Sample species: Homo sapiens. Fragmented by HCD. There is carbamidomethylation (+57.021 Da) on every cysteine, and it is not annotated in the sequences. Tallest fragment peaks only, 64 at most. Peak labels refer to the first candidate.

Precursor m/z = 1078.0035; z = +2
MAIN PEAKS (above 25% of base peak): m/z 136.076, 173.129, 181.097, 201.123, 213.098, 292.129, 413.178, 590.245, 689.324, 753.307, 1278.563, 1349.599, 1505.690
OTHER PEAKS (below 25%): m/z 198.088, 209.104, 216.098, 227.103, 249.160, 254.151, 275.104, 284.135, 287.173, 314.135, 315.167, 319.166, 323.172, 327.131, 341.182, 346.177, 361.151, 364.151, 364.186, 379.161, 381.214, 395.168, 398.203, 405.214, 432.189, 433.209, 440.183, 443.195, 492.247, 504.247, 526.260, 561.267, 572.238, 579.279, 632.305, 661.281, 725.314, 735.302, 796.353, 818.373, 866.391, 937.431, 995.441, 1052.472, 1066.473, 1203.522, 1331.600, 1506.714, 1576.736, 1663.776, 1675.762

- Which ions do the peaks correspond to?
    136.076 Imm-Y
  173.129 a2
  198.088 int(QS-H2O)
  201.123 b2
  209.104 int(AH)
  213.098 y2
  216.098 int(QS)
  227.103 int(PE)
  284.135 y3
  292.129 int(YQ)
  314.135 int(PES)
  315.167 int(SAGV)
  346.177 b3-H2O
  361.151 int(YQS-H2O)
  364.151 int(ESF)
  364.186 b3
  379.161 int(YQS)
  395.168 y4-H2O
  405.214 int(LYQ)
  413.178 y4
  440.183 int(FEY)
  492.247 b4
  526.260 y5
  561.267 b5-H2O
  579.279 b5
  590.245 int(PESFE)
  632.305 b6-H2O
  689.324 y6
  753.307 int(PESFEY)
  818.373 y7
  1052.472 y9
  1278.563 y11
  1331.600 y12-H2O
  1349.599 y12
  1505.690 y14
  1576.736 y15
  1663.776 y16

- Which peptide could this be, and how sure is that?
  SLYQSAGVAPESFEYIEAHG
Chance of being right: 99%

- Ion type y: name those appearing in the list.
  y2, y3, y4, y5, y6, y7, y9, y11, y12, y14, y15 and y16.

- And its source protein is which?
  Fatty acid synthase (FASN, P49327), residues 275 to 294.

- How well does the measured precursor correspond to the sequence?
  Error in ppm: +0.9 (calculated m/z 1078.0026).